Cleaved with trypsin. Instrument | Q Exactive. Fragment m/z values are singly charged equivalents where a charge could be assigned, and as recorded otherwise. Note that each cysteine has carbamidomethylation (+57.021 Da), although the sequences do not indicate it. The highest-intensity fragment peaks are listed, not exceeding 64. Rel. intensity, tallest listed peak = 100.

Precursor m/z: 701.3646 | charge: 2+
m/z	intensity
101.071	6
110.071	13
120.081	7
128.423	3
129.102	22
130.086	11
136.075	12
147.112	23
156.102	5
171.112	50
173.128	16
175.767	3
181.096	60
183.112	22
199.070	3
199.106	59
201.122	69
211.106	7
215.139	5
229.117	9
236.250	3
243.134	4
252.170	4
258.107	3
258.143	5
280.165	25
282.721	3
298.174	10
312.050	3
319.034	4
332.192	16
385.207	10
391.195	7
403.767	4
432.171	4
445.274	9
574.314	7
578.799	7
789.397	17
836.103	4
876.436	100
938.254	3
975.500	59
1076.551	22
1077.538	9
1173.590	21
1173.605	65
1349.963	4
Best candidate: EVPTVSSQELGQK, probability 99%
Modified residues: none; Backbone bonds with an ion: 9 of 12; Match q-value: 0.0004
Annotated peaks: Q immonium 101.071 | y1-H2O+ 129.102 | y1-NH3+ 130.086 | y1+ 147.112 | int(LG) 171.112 | int(PT-H2O) 181.096 | int(PT) 199.106 | a2+ 201.122 | b2-H2O+ 211.106 | int(EL-CO) 215.139 | b2+ 229.117 | int(EL) 243.134 | int(QE) 258.107 | y2-NH3+ 258.143 | a3+ 298.174 | y3+ 332.192 | int(PTVS) 385.207 | int(SSQE) 432.171 | y4+ 445.274 | y5+ 574.314 | y7+ 789.397 | y8+ 876.436 | y9+ 975.500 | y10+ 1076.551 | y11+ 1173.605